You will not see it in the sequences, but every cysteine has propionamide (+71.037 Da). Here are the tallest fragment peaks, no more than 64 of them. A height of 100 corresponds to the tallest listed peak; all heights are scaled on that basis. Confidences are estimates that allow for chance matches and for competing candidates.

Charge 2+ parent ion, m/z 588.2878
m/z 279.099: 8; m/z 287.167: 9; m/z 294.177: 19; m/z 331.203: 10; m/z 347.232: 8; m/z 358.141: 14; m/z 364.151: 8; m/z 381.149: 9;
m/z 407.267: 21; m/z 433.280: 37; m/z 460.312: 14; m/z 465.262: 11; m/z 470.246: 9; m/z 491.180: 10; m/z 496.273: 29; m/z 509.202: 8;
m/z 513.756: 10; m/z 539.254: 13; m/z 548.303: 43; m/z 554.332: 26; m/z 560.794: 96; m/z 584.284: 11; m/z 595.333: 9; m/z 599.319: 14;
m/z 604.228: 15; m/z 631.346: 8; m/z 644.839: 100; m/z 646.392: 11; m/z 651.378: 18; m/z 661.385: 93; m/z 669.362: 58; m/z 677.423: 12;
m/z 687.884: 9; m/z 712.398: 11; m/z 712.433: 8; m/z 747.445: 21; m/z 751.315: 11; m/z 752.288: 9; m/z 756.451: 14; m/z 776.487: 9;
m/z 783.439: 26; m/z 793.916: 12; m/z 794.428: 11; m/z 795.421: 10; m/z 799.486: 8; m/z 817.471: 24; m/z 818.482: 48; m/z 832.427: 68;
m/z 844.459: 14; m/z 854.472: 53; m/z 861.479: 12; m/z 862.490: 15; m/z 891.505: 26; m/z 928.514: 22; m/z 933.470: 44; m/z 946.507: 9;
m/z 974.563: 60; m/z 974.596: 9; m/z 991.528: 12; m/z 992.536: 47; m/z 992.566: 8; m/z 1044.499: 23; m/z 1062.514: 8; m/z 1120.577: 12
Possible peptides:
#1 (ac)-AETYDFLFK (very strong)
Modifications: acetylation on the N-terminus | Theoretical neutral mass: 1174.5546 Da | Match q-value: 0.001 | Species: Homo sapiens | Observed mass: 1174.561 Da | Residues whose order the peaks leave open: F8-K9
Annotated peaks: 832.427 is y6, 669.362 is y5, 933.470 is y7, 554.332 is y4, 1044.499 is y8-H2O, 407.267 is y3, 294.177 is y2, 604.228 is b5-H2O, 1062.514 is y8

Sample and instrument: Organism of origin: Homo sapiens. Sample conditions: material: cerebral cortex; clinical group: Alzheimer disease; extract: sarkosyl-insoluble fraction. Digestion of the proteins employed trypsin. Instrument used: timsTOF Pro.